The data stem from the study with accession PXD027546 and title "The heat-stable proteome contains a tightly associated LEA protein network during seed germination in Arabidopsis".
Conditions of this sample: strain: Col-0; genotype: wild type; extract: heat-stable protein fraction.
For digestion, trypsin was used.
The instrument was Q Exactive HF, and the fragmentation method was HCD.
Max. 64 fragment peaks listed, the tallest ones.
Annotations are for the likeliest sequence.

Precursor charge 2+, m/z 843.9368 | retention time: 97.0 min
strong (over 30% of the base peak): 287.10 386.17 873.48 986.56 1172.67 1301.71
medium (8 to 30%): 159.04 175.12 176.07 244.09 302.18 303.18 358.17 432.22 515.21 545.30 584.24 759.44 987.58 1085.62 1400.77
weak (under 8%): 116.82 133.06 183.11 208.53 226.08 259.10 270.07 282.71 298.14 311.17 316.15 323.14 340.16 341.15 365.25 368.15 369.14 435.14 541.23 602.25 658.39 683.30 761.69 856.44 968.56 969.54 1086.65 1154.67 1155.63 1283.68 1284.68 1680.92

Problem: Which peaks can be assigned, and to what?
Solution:
175.12	y(1) +R
303.18	y(3) +GA
432.22	y(4) +E
545.30	y(5) +I
658.39	y(6) +I
759.44	y(7) +T
873.48	y(8) +N
986.56	y(9) +I
1172.67	y(11) +SV
1301.71	y(12) +E
1400.77	y(13) +V
159.04	b(1) +[Carbamyl]-D
287.10	b(2) +Q
386.17	b(3) +V
515.21	b(4) +E
856.44	y(8)-NH3
968.56	y(9)-H2O
969.54	y(9)-NH3
1154.67	y(11)-H2O
1155.63	y(11)-NH3
1284.68	y(12)-NH3
270.07	b(2)-NH3
368.15	b(3)-H2O
369.14	b(3)-NH3
584.24	b(5)-H2O
683.30	b(6)-H2O
259.10	a(2)
358.17	a(3)
298.14	internal VES-H2O
316.15	internal VES

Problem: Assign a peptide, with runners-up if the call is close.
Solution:
1. [Carbamyl]-DQVESVINTIIEGAR [0.85]